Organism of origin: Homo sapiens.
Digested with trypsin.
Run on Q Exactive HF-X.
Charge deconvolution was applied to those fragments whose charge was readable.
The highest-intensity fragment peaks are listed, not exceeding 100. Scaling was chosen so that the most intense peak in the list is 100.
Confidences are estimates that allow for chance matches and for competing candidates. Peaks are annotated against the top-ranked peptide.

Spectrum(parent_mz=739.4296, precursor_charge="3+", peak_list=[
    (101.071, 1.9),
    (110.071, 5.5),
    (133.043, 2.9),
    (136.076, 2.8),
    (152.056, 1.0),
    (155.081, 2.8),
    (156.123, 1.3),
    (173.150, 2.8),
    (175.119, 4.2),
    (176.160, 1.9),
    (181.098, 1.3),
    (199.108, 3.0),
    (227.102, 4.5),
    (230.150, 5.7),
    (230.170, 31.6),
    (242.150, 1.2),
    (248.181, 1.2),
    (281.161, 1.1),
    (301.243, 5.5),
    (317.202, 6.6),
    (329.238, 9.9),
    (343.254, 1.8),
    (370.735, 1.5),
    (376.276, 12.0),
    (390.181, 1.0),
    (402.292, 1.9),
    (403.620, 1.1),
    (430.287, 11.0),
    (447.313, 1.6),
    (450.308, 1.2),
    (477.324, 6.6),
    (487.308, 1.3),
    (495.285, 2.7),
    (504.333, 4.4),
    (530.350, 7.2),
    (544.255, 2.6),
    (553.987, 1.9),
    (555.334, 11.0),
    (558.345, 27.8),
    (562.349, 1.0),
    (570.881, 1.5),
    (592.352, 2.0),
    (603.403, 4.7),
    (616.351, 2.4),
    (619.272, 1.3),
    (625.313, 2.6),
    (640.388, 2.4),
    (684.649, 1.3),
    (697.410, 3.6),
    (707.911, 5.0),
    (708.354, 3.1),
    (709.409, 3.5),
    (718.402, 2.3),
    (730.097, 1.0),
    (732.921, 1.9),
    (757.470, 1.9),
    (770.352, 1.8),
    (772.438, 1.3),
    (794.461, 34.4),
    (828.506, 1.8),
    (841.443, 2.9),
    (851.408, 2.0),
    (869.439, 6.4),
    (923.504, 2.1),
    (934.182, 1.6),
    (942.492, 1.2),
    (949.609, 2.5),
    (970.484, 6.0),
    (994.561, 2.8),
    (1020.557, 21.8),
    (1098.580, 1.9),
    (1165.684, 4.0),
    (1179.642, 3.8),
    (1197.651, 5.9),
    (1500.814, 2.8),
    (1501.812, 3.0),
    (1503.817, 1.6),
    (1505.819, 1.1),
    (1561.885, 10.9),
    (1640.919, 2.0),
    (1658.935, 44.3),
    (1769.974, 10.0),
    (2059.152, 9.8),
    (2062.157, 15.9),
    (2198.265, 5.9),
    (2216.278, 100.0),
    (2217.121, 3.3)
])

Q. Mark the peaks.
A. y_1 +K[+229.1629] at 376.276, y_3 +SE at 592.352, y_4 +K[+229.1629] at 949.609, y_6 +SE at 1165.684, y_9(2+) +GIE at 732.921, y_10 +P at 1561.885, y_11 +P at 1658.935, b_1 +[+229.1629]-S at 317.202, b_2 +L at 430.287, b_3 +Q at 558.345, y_2-H2O at 487.308, y_10-H2O(2+) at 772.438, y_11-H2O at 1640.919, y_12-NH3 at 1769.974, a_2 at 402.292, a_3 at 530.350, precursor at 2216.278, imm. Q at 101.071, whole tag at 230.170

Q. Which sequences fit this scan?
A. [+229.1629]-SLQPPGIESEK[+229.1629]SEK[+229.1629]
Confidence in the match: firm, 99%
Could also be: none in contention

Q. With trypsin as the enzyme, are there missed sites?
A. Cleavage was missed after K11, for a total of 1.

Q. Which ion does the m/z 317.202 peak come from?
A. The signal at m/z 317.202 is annotated b_1: the first residue (S), charge 1+.

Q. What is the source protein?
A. Microtubule-associated serine/threonine-protein kinase 4 (MAST4, O15021), residues 2091 to 2104.

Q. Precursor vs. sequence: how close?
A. Taking 739.4296 as the calculated m/z, the error equals +0.1 ppm.